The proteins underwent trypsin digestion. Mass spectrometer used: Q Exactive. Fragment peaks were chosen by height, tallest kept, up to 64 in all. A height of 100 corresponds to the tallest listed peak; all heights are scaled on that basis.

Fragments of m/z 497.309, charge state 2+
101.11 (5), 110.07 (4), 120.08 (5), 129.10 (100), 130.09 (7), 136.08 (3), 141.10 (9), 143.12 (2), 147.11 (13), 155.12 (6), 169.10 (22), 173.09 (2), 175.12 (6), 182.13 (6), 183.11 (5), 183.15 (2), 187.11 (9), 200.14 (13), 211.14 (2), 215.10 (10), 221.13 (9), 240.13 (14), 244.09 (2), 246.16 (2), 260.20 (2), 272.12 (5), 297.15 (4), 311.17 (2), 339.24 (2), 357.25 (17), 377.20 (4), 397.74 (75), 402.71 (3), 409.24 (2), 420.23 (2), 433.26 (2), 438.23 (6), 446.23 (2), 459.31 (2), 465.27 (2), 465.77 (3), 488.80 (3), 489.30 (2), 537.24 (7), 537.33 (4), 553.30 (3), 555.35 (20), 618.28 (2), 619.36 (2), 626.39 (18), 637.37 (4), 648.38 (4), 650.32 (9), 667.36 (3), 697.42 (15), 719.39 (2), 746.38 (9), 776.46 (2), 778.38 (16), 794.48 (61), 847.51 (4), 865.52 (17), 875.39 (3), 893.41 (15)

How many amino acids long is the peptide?
Residue count: 10.

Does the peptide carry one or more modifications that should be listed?
The answer is no.

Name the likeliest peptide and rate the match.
{"KAPAAPTPLK": "very high, 99%"}

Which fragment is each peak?
147.11 → y1
260.20 → y2
357.25 → y3
555.35 → y5
626.39 → y6
697.42 → y7
794.48 → y8
397.74 → y8^2
865.52 → y9
433.26 → y9^2
200.14 → b2
637.37 → b7
847.51 → b9
129.10 → y1-H2O
130.09 → y1-NH3
339.24 → y3-H2O
537.33 → y5-H2O
776.46 → y8-H2O
182.13 → b2-H2O
183.11 → b2-NH3
619.36 → b7-H2O
101.11 → a1
141.10 → internal-AP-CO
169.10 → internal-AP
183.15 → internal-PL-CO
211.14 → internal-PL
240.13 → internal-APA
311.17 → internal-APAA
409.24 → internal-PTPL
438.23 → internal-PAAPT